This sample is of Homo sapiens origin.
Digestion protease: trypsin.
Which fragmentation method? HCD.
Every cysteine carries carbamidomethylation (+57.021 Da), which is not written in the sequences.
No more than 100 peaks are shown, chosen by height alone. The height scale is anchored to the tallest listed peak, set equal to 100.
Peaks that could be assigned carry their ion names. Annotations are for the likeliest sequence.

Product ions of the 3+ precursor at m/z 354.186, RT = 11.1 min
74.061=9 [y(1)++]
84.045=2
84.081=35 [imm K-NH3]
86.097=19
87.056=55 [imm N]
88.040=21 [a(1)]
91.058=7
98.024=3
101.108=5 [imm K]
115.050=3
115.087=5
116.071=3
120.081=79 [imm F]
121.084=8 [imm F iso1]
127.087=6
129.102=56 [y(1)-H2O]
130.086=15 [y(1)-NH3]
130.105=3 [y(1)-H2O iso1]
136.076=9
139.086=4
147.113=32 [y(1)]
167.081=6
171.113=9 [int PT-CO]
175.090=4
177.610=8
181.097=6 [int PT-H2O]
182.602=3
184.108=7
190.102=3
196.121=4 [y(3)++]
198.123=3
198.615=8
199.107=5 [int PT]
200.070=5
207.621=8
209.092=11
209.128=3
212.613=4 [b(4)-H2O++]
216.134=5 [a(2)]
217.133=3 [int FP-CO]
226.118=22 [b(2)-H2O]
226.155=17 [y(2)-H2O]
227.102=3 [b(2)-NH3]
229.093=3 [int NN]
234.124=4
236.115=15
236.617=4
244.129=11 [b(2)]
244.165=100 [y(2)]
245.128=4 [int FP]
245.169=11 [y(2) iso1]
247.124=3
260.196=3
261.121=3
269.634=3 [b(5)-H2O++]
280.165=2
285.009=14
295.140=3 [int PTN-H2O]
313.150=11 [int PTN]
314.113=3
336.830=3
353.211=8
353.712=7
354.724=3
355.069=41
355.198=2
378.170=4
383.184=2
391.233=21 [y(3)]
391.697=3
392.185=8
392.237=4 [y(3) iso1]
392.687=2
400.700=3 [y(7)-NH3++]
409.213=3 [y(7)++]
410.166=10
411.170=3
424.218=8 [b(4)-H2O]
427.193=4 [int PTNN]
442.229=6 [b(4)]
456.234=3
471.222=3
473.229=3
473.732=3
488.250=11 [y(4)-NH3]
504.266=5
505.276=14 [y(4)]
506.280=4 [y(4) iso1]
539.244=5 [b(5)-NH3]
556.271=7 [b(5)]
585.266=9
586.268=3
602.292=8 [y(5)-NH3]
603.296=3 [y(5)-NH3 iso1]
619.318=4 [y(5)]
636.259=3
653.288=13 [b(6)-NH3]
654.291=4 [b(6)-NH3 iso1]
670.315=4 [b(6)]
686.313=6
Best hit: DKPTNNFPK - 0.99
Chemical formula: C47H73N13O15
Calculated monoisotopic mass: 1059.5349 Da
Protein match: 6-phosphofructo-2-kinase/fructose-2,6-bisphosphatase 2 (PFKFB2, O60825)
Stretches of unproven order: D1-K2, P3-T4